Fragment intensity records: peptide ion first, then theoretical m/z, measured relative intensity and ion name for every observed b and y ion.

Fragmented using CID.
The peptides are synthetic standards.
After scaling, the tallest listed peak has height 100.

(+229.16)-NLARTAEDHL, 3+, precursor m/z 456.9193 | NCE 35
269.1608	8	y2
343.1612	8	y6++
344.2131	3	b1
384.1878	7	y3
393.2452	1	b5++
421.2118	1	y7++
428.7637	3	b6++
493.2850	34	b7++
513.2303	1	y4
528.3343	3	b3
550.7985	100	b8++
584.2675	1	y5
619.3279	41	b9++
685.3151	3	y6

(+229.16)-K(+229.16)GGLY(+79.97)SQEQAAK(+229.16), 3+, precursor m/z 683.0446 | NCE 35
294.2177	9	b1++
322.7284	10	b2++
323.7079	1	y4++
351.2392	9	b3++
376.2757	44	y1
388.2292	2	y5++
407.7812	13	b4++
447.3128	58	y2
452.2585	3	y6++
495.7745	1	y7++
518.3500	59	y3
529.2960	29	b5++
572.8120	10	b6++
587.4281	18	b1
617.2894	9	y8++
636.8413	46	b7++
644.4496	68	b2
646.4086	49	y4
673.8314	71	y9++
701.4710	83	b3
702.3421	13	y10++
730.8528	3	y11++
765.3919	100	b9++
775.4511	29	y5
800.9105	74	b10++
814.5551	5	b4
836.4290	40	b11++
903.5097	11	y6
990.5417	8	y7
1057.5847	5	b5
1144.6168	4	b6
1233.5714	3	y8
1272.6754	4	b7
1346.6555	2	y9
1401.7179	3	b8
1403.6769	3	y10
1460.6984	3	y11
1529.7765	1	b9

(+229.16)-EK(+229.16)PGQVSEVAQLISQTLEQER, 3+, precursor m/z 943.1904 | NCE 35
304.1616	2	y2
359.2128	3	b1
432.2201	8	y3
499.8054	5	b5++
549.3396	8	b6++
561.2627	13	y4
592.8556	6	b7++
657.3769	42	b8++
674.3468	10	y5
706.9111	42	b9++
716.4707	3	b2
742.4297	43	b10++
757.9123	1	y13++
775.3945	15	y6
806.4590	100	b11++
863.0010	55	b12++
870.5449	1	b4
903.4531	14	y7
915.4838	2	y16++
919.5430	55	b13++
963.0590	7	b14++
990.4850	46	y8
998.6035	2	b5
1027.0884	11	b15++
1056.5502	1	y19++
1077.6122	12	b16++
1097.6719	3	b6
1103.5691	33	y9
1134.1542	15	b17++
1184.7040	1	b7
1198.6755	26	b18++
1216.6532	14	y10
1235.1792	3	y20++
1262.7048	15	b19++
1313.7466	3	b8
1327.2261	19	b20++
1344.7118	10	y11
1412.8149	4	b9
1415.7489	10	y12
1483.8521	4	b10
1514.8173	3	y13
1730.8920	2	y15

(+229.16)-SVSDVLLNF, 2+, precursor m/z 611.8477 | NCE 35
280.1292	40	y2
393.2133	16	y3
416.2707	63	b2
506.2973	15	y4
618.3297	3	b4
717.3980	39	b5
830.4821	94	b6
943.5662	100	b7
1057.6091	3	b8

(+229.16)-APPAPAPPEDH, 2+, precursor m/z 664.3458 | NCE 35
271.1037	5	y2
301.2073	21	b1
381.6745	2	y7++
398.2601	2	b2
495.3128	1	b3
497.1991	9	y4
514.2458	14	y10++
566.3500	30	b4
594.2518	90	y5
734.4398	100	b6
762.3417	15	y7
831.4926	5	b7
833.3788	2	y8
930.4316	2	y9
1027.4844	30	y10
1057.5880	9	b9
1172.6149	20	b10

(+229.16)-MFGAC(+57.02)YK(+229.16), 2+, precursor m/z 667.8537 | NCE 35
361.2107	49	b1
376.2757	25	y1
487.7520	2	y6++
508.2791	35	b2
539.3391	29	y2
565.3006	25	b3
636.3377	44	b4
699.3697	40	y3
770.4068	20	y4
796.3683	18	b5
827.4283	77	y5
959.4316	12	b6
974.4967	100	y6

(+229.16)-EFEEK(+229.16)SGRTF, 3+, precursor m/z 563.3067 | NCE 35
166.0863	3	y1
267.1339	15	y2
284.1479	4	y5++
359.2128	31	b1
423.2350	3	y3
462.7769	88	y6++
506.2812	18	b2
527.2982	100	y7++
567.2885	7	y5
591.8195	13	y8++
604.8318	43	b6++
633.3425	59	b7++
635.3238	56	b3
665.3536	54	y9++
711.3931	3	b8++
761.9169	1	b9++
764.3664	41	b4
924.5464	1	y6

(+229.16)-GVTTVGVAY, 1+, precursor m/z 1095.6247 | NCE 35
386.2601	5	b2
487.3078	9	b3
588.3555	23	b4
687.4238	38	b5
744.4453	51	b6
843.5137	100	b7
914.5508	81	b8

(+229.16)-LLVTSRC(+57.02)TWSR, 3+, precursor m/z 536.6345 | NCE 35
175.1190	14	y1
262.1510	7	y2
343.2543	20	b1
355.1580	3	y5++
433.2085	6	y6++
448.2303	20	y3
450.2974	24	b6++
456.3383	44	b2
476.7245	10	y7++
527.2484	33	y8++
549.2780	23	y4
555.4067	51	b3
576.7826	11	y9++
580.8366	27	b8++
633.3246	44	y10++
656.4544	23	b4
673.8762	29	b9++
709.3086	57	y5
717.3923	100	b10++
743.4865	7	b5

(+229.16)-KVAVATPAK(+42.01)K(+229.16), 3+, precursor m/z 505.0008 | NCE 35
273.6943	1	y2++
314.2232	4	b4++
349.7418	12	b5++
358.2652	100	b1
376.2757	35	y1
400.2656	81	b6++
408.2631	26	y5++
443.7816	3	y6++
448.7920	3	b7++
457.3336	3	b2
484.3105	37	b8++
493.3158	26	y7++
528.3707	9	b3
546.3813	12	y2
569.3633	19	b9++
617.4184	13	y3
627.4391	17	b4
698.4763	14	b5
714.4711	54	y4
799.5239	31	b6
815.5188	5	y5

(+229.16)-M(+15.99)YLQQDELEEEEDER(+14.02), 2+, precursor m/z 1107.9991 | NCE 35
318.1772	27	y2
377.2056	8	b1
433.2041	13	y3
475.1909	2	y7++
531.7329	3	y8++
540.2689	9	b2
562.2467	12	y4
596.2542	7	y9++
653.3530	17	b3
691.2893	25	y5
717.7970	21	y11++
781.4116	23	b4
820.3319	36	y6
838.3683	2	y13++
909.4702	19	b5
919.9000	3	y14++
949.3745	17	y7
1024.4971	80	b6
1062.4586	55	y8
1153.5397	20	b7
1191.5012	100	y9
1266.6238	19	b8
1306.5281	30	y10
1395.6664	27	b9
1434.5867	15	y11
1524.7090	19	b10
1562.6453	14	y12
1653.7516	10	b11
1675.7294	15	y13
1782.7941	8	b12
1838.7926	22	y14
1897.8210	60	b13

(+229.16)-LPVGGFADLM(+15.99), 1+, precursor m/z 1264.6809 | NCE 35
539.3754	8	b3
596.3969	4	b4
653.4184	4	b5
726.3127	3	y7
800.4868	11	b6
871.5239	12	b7
922.4339	40	y9
986.5508	100	b8
1099.6349	54	b9